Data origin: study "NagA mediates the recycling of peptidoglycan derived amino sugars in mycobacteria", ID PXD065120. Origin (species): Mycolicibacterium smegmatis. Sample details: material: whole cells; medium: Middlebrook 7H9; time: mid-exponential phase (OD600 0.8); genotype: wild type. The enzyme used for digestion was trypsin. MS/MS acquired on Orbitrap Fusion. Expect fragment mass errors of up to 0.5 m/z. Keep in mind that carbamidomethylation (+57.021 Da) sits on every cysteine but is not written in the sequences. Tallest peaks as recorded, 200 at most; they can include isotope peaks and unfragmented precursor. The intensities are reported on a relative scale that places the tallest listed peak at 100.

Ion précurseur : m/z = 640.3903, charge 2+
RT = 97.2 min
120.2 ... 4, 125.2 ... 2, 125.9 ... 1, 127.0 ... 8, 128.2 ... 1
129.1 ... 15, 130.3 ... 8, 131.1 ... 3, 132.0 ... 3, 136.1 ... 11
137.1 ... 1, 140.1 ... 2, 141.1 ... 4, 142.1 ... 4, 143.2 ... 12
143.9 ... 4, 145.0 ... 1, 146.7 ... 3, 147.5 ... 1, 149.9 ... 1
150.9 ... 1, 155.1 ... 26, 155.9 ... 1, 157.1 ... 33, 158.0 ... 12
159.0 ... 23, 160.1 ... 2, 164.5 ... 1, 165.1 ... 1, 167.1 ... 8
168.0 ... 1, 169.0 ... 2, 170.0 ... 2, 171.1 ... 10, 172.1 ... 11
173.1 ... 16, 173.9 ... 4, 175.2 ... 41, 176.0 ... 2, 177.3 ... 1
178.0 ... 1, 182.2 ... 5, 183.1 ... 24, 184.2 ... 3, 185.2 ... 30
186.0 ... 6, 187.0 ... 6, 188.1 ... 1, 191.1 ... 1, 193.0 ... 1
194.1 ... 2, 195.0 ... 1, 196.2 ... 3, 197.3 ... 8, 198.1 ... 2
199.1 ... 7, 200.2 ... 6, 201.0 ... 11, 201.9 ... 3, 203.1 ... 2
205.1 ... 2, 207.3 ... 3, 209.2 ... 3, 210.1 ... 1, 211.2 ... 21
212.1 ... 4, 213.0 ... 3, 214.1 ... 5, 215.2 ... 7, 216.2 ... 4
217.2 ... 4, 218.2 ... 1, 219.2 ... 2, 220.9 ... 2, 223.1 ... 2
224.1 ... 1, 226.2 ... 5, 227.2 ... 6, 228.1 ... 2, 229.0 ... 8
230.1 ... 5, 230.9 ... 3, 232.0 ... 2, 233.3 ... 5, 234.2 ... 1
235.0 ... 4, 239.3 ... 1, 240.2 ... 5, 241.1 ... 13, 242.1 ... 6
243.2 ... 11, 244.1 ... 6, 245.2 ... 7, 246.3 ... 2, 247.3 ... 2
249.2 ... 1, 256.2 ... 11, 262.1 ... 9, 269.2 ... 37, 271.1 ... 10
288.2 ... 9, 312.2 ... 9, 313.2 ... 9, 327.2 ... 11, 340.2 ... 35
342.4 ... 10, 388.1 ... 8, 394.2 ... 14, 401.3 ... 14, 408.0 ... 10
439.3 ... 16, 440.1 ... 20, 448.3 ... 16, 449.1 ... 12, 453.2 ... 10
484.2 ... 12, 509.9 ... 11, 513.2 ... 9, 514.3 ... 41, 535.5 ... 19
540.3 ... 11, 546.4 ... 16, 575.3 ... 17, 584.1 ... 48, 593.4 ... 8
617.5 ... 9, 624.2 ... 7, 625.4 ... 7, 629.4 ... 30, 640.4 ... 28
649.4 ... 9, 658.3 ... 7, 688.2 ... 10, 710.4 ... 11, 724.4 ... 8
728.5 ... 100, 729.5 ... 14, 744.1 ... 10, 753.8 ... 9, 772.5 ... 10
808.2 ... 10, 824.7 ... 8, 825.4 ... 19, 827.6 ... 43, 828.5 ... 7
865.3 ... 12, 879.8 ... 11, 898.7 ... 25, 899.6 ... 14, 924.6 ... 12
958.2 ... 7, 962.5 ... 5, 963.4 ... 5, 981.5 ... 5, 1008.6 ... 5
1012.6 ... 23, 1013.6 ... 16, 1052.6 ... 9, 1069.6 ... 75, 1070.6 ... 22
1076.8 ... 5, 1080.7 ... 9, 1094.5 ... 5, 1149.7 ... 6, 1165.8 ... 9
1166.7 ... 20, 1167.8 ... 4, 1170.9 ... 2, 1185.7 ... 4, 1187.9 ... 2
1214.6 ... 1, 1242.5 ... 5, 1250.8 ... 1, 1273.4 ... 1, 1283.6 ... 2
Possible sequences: {"LPGNAVVDILLR": "very high, 99%"}
Modifications: none
Mass error: +0.1 ppm
Matched intensity: 40%
Protein: ATPase (MSMEI_4917, I7GDF3)
Species: Mycolicibacterium smegmatis
Neutral mass: 1278.766 Da
Annotated peaks: 175.2 (y1), 288.2 (y2), 401.3 (y3), 514.3 (y4), 629.4 (y5), 728.5 (y6), 827.6 (y7), 898.7 (y8), 1012.6 (y9), 1069.6 (y10), 535.5 (y10^2), 1166.7 (y11), 584.1 (y11^2), 211.2 (b2), 453.2 (b5), 157.1 (y1-18), 710.4 (y6-18), 1052.6 (y10-17), 1149.7 (y11-17), 183.1 (a2), 240.2 (a3), 729.5 (y6 iso1), 828.5 (y7 iso1), 899.6 (y8 iso1), 1013.6 (y9 iso1), 1070.6 (y10 iso1), 1167.8 (y11 iso1)